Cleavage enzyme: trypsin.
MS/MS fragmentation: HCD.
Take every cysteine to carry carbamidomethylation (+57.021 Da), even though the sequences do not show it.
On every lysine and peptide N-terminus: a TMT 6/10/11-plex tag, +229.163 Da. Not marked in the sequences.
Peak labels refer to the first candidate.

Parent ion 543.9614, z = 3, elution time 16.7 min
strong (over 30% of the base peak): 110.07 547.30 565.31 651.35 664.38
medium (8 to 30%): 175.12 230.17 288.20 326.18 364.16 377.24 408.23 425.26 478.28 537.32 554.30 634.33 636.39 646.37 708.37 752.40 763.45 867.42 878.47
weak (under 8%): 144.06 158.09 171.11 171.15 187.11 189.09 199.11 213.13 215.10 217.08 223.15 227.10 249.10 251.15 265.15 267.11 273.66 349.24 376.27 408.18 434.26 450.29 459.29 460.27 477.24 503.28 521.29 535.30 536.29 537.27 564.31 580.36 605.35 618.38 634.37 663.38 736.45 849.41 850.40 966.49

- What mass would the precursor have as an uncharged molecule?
  The m/z less the proton mass (1.00728), all multiplied by 3, is 1628.862 Da.

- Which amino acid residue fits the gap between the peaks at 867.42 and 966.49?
  The observed gap, 99.07, agrees with the residue mass of valine (V), 99.07.

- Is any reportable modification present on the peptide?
  No modifications to list.

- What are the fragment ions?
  {"565.31": "b3", "664.38": "b4", "651.35": "y5", "547.30": "b3-H2O", "110.07": "immonium H", "878.47": "b6", "425.26": "y3", "175.12": "y1", "867.42": "y7", "636.39": "a4", "752.40": "y6", "554.30": "y4", "478.28": "b2", "326.18": "y5^2", "537.32": "a3", "377.24": "b1", "230.17": "whole tag", "646.37": "b4-H2O", "763.45": "b5", "288.20": "y2", "408.23": "y3-NH3", "634.33": "y5-NH3", "364.16": "int PEH", "849.41": "y7-H2O", "966.49": "y8", "215.10": "int VD", "199.11": "int TP", "460.27": "b2-H2O", "349.24": "a1", "251.15": "int HL", "223.15": "int HL-CO", "267.11": "int EH", "189.09": "int TS", "249.10": "int EH-H2O", "536.29": "y4-H2O", "213.13": "y3^2", "450.29": "a2", "850.40": "y7-NH3", "477.24": "int PEHL", "217.08": "int DT", "227.10": "int PE", "158.09": "y1-NH3", "537.27": "y4-NH3", "187.11": "int SV", "171.11": "int TP-CO"}

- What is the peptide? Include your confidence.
  FTSVVDTPEHLR (0.99)

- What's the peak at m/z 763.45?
  m/z 763.45 = b5; the first 5 residues (FTSVV), charge 1+.

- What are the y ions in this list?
  y1, y2, y3, y4, y5, y6, y7 and y8.

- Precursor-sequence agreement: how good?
  A theoretical m/z of 543.9648 puts the error at -6.2 ppm.